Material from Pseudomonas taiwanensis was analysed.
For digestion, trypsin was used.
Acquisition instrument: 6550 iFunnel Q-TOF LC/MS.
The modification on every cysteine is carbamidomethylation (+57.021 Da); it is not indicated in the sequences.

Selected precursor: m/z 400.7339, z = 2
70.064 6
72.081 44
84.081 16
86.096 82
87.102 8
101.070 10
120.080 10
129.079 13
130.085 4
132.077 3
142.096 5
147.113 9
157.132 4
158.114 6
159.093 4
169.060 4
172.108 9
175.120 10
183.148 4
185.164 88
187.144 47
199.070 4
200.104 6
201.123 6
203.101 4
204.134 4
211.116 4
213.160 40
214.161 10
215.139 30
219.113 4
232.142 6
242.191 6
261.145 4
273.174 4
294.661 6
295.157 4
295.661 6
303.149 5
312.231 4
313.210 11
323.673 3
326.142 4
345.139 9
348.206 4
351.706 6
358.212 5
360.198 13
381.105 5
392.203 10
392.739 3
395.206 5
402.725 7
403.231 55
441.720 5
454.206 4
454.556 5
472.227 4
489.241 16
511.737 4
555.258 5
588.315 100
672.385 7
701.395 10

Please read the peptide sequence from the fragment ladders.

The 2+ precursor at m/z 400.7339 corresponds to a neutral mass of 799.453 Da.

From the C-terminus, the y series, with water plus one proton (19.018) as its origin:
y1 175.120: +156.102 = R
y2 232.142: +57.022 = G
y3 360.198: +128.056 = Q
y4 489.241: +129.043 = E
y5 588.315: +99.074 = V
y6 701.395: +113.080 = L/I
Going from the last y ion to the whole peptide (MH+): 99.07 = V

b series, N-terminal residue first, counted from a proton (1.007):
b2 213.160: +212.153 = tentatively L/I + V, order unknown
b3 312.231: +99.071 = V

matched_peptide = VIVEQGR; calculated_mass = 799.455 Da. The mass differences alone cannot distinguish L from I.

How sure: 0.99
Annotation: {"72.081": "imm. V", "86.096": "imm. L/I", "175.120": "y1", "185.164": "a2", "213.160": "b2", "232.142": "y2", "294.661": "y5^2", "312.231": "b3", "360.198": "y3", "489.241": "y4", "588.315": "y5", "701.395": "y6"}